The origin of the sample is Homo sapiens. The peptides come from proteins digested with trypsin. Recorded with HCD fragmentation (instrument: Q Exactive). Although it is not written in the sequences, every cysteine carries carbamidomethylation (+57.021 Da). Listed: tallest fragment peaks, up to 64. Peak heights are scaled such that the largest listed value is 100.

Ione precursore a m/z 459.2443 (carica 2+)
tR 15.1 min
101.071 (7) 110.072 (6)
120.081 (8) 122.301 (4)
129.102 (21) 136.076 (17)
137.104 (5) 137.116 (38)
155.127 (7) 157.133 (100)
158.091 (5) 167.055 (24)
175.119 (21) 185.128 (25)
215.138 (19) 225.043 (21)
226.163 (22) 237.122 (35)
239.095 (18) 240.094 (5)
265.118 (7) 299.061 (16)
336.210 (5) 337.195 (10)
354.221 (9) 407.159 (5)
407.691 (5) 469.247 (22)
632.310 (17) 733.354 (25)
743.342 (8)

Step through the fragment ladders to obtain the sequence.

Taking the precursor at m/z 459.2443 with its charge of 2+, we get a neutral mass of 916.474 Da.

y series, C-terminal end first, starting from the mass of water plus a proton (19.018):
y1 155.127: +136.109 = K(+8.01)
y2 226.163: +71.036 = A
y3 354.221: +128.058 = Q
y4 469.247: +115.026 = D
y5 632.310: +163.063 = Y
y6 733.354: +101.044 = T
Difference between MH+ and the last y ion: 184.13 = a mass that would fit A + L/I

Combined: <184.13>TYDQAK[+8.0142]. These steps give only the mass of each gap.

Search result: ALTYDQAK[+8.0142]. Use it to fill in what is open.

The gap of 184.13 is AL, calculated 184.121.
Calculated mass 916.475 Da; observed 916.474 Da.

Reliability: almost certain
Explained peaks:
- 155.127: y1
- 226.163: y2
- 354.221: y3
- 469.247: y4
- 632.310: y5
- 733.354: y6
- 185.128: b2
- 137.116: y1-H2O
- 336.210: y3-H2O
- 337.195: y3-NH3
- 157.133: a2
- 215.138: int LT
- 237.122: int TY-CO
- 265.118: int TY
- 101.071: Q immonium
- 136.076: Y immonium